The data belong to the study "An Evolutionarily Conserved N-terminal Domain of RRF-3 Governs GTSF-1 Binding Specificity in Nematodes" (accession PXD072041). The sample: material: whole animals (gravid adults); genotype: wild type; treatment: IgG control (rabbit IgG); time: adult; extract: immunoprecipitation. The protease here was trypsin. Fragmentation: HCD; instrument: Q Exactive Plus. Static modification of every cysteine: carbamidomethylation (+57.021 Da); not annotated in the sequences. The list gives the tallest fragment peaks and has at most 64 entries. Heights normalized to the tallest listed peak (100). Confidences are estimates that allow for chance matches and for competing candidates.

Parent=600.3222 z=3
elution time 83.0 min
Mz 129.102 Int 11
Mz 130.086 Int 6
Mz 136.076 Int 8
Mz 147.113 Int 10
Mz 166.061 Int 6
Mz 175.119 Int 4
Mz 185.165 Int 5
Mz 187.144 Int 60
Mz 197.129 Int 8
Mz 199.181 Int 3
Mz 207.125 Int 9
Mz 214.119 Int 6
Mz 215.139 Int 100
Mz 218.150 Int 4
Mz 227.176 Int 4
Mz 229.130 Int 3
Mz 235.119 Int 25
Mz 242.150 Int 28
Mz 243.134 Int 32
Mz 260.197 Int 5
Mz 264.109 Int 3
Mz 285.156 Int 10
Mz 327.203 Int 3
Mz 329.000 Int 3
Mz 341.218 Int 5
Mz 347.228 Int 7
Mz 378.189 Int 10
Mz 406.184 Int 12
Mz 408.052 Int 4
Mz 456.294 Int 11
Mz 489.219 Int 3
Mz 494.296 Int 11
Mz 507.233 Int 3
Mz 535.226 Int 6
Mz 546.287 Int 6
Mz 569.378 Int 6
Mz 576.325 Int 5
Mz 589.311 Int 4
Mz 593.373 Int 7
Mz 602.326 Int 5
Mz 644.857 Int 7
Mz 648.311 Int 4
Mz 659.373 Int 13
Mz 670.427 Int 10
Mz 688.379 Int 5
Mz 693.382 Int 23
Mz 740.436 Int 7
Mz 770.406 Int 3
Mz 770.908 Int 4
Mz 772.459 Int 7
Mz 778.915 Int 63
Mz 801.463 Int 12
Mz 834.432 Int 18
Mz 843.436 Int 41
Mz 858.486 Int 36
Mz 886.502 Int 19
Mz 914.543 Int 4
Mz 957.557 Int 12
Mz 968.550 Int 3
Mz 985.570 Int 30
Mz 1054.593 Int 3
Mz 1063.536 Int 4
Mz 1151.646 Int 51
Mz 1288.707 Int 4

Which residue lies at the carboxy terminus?
Lysine, i.e. K.

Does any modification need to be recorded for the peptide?
Modifications to report: none.

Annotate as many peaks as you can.
147.113 is y1, 260.197 is y2, 347.228 is y3, 494.296 is y4, 740.436 is y6, 1054.593 is y9, 1151.646 is y10, 576.325 is y10++, 1288.707 is y11, 644.857 is y11++, 693.382 is y12++, 778.915 is y14++, 843.436 is y15++, 243.134 is b2, 648.311 is b6, 129.102 is y1-H2O, 130.086 is y1-NH3, 770.406 is y14-NH3++, 834.432 is y15-H2O++, 215.139 is a2, 207.125 is int PH-CO, 235.119 is int PH, 406.184 is int GNPH, 770.908 is y14-NH3++ isotope

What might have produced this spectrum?
LEGNPHPSNLFVFSLK
Confidence: very high, 99%

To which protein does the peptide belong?
Clathrin heavy chain (WBGene00272192, A0A2A6BAN3, Pristionchus pacificus), residues 204 to 219.

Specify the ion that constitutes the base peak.
What appears at m/z 215.139 is a2, namely the first 2 residues (LE), charge 1+, minus CO.

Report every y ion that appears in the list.
y1, y2, y3, y4, y6, y9, y10, y11, y12, y14 and y15.